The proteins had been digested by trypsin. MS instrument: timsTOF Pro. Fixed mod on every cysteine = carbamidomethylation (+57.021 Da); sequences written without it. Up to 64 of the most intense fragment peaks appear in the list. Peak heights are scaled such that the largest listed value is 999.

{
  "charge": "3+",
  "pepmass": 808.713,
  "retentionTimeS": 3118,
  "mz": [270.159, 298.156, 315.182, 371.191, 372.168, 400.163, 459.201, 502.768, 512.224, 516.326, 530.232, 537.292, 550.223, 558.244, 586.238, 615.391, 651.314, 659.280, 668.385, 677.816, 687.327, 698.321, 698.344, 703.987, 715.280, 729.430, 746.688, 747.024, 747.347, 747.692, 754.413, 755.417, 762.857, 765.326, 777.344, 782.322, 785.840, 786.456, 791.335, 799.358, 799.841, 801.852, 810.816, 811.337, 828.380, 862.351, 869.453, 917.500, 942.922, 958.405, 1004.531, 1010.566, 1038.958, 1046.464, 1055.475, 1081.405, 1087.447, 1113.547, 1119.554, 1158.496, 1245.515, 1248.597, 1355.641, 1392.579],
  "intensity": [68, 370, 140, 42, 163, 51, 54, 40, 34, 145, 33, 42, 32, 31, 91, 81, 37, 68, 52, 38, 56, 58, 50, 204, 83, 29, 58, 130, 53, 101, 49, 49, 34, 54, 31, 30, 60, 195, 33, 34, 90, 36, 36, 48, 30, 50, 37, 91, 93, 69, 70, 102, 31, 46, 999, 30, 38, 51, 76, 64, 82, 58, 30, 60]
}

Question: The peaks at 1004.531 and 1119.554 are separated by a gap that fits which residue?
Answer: A difference of 115.023 is observed; it matches aspartate (D), residue mass 115.027.

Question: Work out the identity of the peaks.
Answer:
mz,ion
516.326,y4
615.391,y5 +V
729.430,y6 +N
786.456,y7 +G
917.500,y8 +M
1004.531,y9 +S
502.768,y9 2+
1119.554,y10 +D
1248.597,y11 +E
698.344,y12 2+ +F
762.857,y13 2+ +E
1055.475,y18 2+
703.987,y18 3+
746.688,y19 3+ +K
315.182,b2 +WK
1046.464,y18-H2O 2+
298.156,b2-NH3
1158.496,b9-H2O
586.238,int PETEE
715.280,int PETEEE
747.024,y19 3+ isotope

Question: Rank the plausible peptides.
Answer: WKPETEEEFEDSMGNVVNKR (firm)
Probable second peptide in the scan: SHFSAEFCDFVDR [z=2] - b3 372.168, b4 459.201, b5 530.232, b6 659.280, y6 811.337, y7 958.405, b9 1081.405, y8 1087.447, y10 1245.515, y11 1392.579